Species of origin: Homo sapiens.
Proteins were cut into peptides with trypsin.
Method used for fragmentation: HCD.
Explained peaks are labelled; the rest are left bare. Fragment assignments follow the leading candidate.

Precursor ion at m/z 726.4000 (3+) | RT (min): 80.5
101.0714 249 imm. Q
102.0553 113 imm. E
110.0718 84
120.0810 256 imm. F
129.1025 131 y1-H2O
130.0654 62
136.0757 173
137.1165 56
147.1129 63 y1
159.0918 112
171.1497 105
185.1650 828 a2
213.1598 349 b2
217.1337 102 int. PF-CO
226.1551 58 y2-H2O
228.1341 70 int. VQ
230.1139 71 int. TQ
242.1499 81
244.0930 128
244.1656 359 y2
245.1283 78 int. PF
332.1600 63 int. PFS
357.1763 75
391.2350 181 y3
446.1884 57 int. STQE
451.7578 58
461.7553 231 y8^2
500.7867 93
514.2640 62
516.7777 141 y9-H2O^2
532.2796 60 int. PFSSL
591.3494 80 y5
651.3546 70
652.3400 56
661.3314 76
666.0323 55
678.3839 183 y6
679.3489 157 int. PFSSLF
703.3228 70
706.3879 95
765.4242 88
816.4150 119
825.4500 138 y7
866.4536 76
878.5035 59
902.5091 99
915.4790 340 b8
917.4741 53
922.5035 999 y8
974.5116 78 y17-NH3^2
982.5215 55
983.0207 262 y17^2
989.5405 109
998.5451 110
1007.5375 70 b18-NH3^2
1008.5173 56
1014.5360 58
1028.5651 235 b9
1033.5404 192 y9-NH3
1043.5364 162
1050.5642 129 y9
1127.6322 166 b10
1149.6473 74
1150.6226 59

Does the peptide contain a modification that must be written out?
No, there is none to report.

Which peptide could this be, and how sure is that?
#1 IVSTQEKELVQPFSSLFPK: secure, 99%

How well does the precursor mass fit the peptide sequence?
Theory gives m/z 726.3999; the error is then +0.1 ppm.

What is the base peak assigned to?
m/z 922.5035 is y8: the last 8 residues (PFSSLFPK), charge 1+.

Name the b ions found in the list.
b2, b8, b9 and b10.

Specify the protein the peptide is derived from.
Dipeptidyl peptidase 9 (DPP9, Q86TI2), residues 330 to 348.